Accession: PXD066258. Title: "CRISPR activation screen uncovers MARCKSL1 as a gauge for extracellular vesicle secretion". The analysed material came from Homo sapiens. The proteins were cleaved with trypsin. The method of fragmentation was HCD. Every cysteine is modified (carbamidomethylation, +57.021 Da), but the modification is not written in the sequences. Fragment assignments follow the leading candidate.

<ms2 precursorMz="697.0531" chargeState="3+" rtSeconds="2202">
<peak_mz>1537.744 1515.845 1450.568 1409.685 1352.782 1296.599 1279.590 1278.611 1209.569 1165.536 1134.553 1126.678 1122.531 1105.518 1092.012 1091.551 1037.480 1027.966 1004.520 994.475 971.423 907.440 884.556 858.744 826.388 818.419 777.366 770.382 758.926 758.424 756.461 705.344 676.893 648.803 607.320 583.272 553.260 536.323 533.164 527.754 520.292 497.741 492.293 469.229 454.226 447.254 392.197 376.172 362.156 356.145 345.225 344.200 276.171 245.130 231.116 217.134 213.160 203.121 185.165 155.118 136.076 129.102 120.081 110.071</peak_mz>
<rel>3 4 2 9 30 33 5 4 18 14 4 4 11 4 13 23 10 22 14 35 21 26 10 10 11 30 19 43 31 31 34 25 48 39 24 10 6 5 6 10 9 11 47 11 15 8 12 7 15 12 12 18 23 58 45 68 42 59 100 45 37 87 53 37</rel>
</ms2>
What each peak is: 447.254 = y(4), 756.461 = y(7) +PVL, 884.556 = y(8) +K, 1126.678 = y(10) +EL, 1352.782 = y(12) +PE, 676.893 = y(12)++, 1515.845 = y(13) +Y, 758.424 = y(13)++, 231.116 = b(2) +VM, 362.156 = b(3) +M, 129.102 = y(1)-H2O, 203.121 = a(2), 344.200 = MLV internal, 356.145 = PEE internal, 376.172 = MML internal, 469.229 = PEEL internal, 136.076 = immonium Y, 758.926 = y(13)++ isotope
Call: VMMLVYPEELKPVLTQAK
Reliability: very likely, 90%
Elemental formula: C96H161N21O26S2
Matched intensity: 32%
Bond coverage: 8 of 17
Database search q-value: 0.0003
From protein: Telomere-associated protein RIF1 (RIF1, Q5UIP0)
Organism: Homo sapiens
Residues whose order the peaks leave open: V1-M2, L4-V5, P7-E8, E9-L10, P12-L14, T15-K18